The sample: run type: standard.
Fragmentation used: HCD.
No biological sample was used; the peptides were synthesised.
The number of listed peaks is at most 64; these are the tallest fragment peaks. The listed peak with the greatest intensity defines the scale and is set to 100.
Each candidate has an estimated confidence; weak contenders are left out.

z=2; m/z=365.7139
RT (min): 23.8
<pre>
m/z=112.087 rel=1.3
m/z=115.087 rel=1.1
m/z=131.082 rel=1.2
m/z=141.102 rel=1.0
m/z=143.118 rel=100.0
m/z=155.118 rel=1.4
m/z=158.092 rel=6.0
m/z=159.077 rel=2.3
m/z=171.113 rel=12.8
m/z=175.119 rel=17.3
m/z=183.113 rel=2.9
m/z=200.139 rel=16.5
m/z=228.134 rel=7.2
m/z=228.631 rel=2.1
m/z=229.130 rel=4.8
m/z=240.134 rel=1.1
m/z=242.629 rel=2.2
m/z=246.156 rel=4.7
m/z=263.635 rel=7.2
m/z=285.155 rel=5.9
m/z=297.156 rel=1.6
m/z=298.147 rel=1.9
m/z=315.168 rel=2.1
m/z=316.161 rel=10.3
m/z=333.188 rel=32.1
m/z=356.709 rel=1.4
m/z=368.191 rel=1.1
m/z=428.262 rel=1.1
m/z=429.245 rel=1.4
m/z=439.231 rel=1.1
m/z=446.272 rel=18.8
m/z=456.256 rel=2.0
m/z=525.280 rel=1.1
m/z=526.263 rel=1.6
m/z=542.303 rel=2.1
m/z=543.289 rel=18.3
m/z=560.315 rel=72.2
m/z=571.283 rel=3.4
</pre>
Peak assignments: 175.119 = y_1, 246.156 = y_2, 333.188 = y_3, 446.272 = y_4, 560.315 = y_5, 171.113 = b_2, 285.155 = b_3, 158.092 = y_1-NH3, 229.130 = y_2-NH3, 316.161 = y_3-NH3, 428.262 = y_4-H2O, 429.245 = y_4-NH3, 542.303 = y_5-H2O, 543.289 = y_5-NH3, 143.118 = a_2, 356.709 = precursor-H2O²⁺, 131.082 = internal SA-CO, 159.077 = internal SA, 200.139 = internal IN-CO, 228.134 = internal IN, 297.156 = internal NIS-H2O, 315.168 = internal NIS, 112.087 = immonium R-NH3
Suggested sequence: GINISAR - 99%
Modifications: none
Formula: C30H55N11O10
Calculated mass: 729.4133 Da
Mass error: -0.1 ppm
Share of listed intensity explained: 92%
Bond coverage: 5 of 6
Neutral mass: 729.413 Da